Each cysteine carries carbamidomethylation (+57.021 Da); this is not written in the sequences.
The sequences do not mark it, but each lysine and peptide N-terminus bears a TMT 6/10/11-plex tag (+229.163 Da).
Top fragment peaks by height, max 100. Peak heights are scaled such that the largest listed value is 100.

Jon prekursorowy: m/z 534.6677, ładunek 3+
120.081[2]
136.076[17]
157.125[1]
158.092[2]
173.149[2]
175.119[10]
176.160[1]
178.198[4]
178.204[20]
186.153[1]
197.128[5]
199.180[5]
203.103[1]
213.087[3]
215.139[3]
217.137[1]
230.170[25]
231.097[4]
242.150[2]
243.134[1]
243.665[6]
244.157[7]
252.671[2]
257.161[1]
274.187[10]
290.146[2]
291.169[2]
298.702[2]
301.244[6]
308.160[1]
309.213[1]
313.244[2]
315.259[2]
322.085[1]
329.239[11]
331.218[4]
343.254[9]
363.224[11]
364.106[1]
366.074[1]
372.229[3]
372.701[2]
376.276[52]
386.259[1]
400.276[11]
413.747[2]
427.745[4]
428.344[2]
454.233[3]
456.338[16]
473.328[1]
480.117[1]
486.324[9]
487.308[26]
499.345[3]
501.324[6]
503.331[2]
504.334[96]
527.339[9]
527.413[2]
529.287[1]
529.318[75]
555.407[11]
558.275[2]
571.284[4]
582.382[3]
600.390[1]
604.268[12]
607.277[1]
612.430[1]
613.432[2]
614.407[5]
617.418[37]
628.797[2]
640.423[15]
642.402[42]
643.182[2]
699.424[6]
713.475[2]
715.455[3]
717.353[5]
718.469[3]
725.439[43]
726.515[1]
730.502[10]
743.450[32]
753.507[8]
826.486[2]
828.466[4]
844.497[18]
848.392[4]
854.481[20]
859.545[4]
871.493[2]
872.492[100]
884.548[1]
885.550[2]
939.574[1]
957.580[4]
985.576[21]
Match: VAEITELIQK
Est. probability: 99%
Monoisotopic mass: 1600.9806 Da
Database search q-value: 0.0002
Protein match: Exosome complex component RRP45 (Exosc9, Q9JHI7)
Residues: 258-267
Species: Mus musculus
Observed mass: 1600.981 Da
Fragment matches: internal-IT-H2O = 197.13, internal-TE-CO = 203.10, internal-TE-H2O = 213.09, internal-IT = 215.14, intact tag = 230.17, internal-TE = 231.10, internal-IQ = 242.15, internal-EI = 243.13, y2-NH3++ = 244.16, y2++ = 252.67, a1 = 301.24, y3++ = 309.21, b1 = 329.24, y1 = 376.28, b2 = 400.28, y2-H2O = 486.32, y2-NH3 = 487.31, a3 = 501.32, y2 = 504.33, b3 = 529.32, y3-NH3 = 600.39, a4 = 614.41, y3 = 617.42, b4 = 642.40, y4-NH3 = 713.48, a5 = 715.46, b5-H2O = 725.44, y4 = 730.50, b5 = 743.45, a6 = 844.50, b6-H2O = 854.48, y5 = 859.55, b6 = 872.49, a7 = 957.58, b7 = 985.58

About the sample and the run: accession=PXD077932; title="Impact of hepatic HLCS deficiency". The analysed material came from Mus musculus. Recorded for this sample: run type: fraction series; material: liver; genotype: Hlcs floxed; time: 24 h fasted; tmt mix: eGFP-injected control and iCre-injected Hlcs liver knockout; fraction: 10. The protease here was trypsin. Spectra were recorded on Orbitrap Fusion Lumos using HCD fragmentation.